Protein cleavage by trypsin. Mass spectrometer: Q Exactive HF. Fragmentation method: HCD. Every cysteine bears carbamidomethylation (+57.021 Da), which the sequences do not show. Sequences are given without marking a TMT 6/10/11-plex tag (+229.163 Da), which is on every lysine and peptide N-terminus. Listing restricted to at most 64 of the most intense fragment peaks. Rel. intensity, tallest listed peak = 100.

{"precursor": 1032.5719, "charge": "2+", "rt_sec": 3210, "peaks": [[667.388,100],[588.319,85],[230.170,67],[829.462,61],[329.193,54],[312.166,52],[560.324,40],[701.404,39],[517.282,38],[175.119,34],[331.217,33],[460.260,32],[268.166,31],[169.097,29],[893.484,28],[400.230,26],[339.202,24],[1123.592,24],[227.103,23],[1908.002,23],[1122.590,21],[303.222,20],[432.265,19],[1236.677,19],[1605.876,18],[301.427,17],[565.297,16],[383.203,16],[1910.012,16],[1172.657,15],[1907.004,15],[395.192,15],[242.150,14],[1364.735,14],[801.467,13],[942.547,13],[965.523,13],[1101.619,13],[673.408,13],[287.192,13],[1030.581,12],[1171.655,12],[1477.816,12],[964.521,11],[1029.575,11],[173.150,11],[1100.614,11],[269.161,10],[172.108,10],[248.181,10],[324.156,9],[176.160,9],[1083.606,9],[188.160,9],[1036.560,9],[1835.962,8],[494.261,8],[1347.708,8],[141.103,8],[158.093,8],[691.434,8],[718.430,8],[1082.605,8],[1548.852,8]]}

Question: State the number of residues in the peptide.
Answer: Residues: 19.

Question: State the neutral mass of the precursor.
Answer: 2063.129 Da, where the mass equals 2 times (m/z − 1.00728).

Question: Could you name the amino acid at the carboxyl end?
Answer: R = arginine.

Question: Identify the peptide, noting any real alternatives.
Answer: TEGALQISAAPEPAVAPGR, firm

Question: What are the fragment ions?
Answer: y(1) +R 175.12; y(3) +PG 329.19; y(4) +A 400.23; y(7) +PAV 667.39; y(9) +PE 893.48; y(10) +A 964.52; y(12) +SA 1122.59; b(1) +T 331.22; b(2) +E 460.26; b(3) +G 517.28; b(4) +A 588.32; b(5) +L 701.40; b(6) +Q 829.46; b(7) +I 942.55; b(8) +S 1029.58; b(9) +A 1100.61; b(10) +A 1171.66; y(1)-NH3 158.09; y(3)-NH3 312.17; y(4)-NH3 383.20; b(9)-H2O 1082.61; a(1) 303.22; a(2) 432.27; a(4) 560.32; a(5) 673.41; a(6) 801.47; internal AP-CO 141.10; internal AP 169.10; internal PE 227.10; internal LQ 242.15; internal PAV 268.17; internal PEP 324.16; internal PAVA 339.20; internal APEP 395.19; internal PEPAV 494.26; internal PEPAVA 565.30; whole tag 230.17; y(10) 13C 965.52; b(8) 13C 1030.58; b(9)-H2O 13C 1083.61; b(9) 13C 1101.62; y(12) 13C 1123.59; b(10) 13C 1172.66

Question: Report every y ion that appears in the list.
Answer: y1, y3, y4, y7, y9, y10 and y12.

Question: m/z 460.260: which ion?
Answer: m/z 460.260 is labelled b(2), which refers to the first 2 residues (TE), charge 1+.

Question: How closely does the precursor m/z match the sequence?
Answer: Referenced to the computed m/z of 1032.5680, the error is +3.8 ppm.